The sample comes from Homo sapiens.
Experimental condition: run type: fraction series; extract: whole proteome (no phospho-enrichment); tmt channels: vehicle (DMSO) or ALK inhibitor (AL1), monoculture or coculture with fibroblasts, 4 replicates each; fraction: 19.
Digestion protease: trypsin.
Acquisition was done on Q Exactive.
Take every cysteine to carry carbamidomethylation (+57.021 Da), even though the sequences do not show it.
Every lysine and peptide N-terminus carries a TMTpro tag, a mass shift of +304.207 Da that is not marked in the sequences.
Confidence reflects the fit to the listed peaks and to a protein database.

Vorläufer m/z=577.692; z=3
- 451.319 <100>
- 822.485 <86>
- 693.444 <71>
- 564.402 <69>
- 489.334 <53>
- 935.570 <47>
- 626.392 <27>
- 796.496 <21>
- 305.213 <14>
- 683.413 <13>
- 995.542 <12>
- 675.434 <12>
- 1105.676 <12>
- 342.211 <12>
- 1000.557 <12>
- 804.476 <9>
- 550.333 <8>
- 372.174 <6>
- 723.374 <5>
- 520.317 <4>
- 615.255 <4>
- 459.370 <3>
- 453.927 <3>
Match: LAHGLLEELK (very high)
Mods: only the fixed ones
Theoretical neutral mass: 1730.0588 Da
Bonds covered: 8 of 9
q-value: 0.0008
Protein match: Stalled ribosome sensor GCN1 (GCN1, Q92616)
Ions assigned: intact tag (305.213), b4 2+ (342.211), internal LEE (372.174), y1 (451.319), b2 (489.334), y2 (564.402), b3 (626.392), y3-H2O (675.434), b4 (683.413), y3 (693.444), b5 (796.496), y4-H2O (804.476), y4 (822.485), y5 (935.570), y7 (1105.676)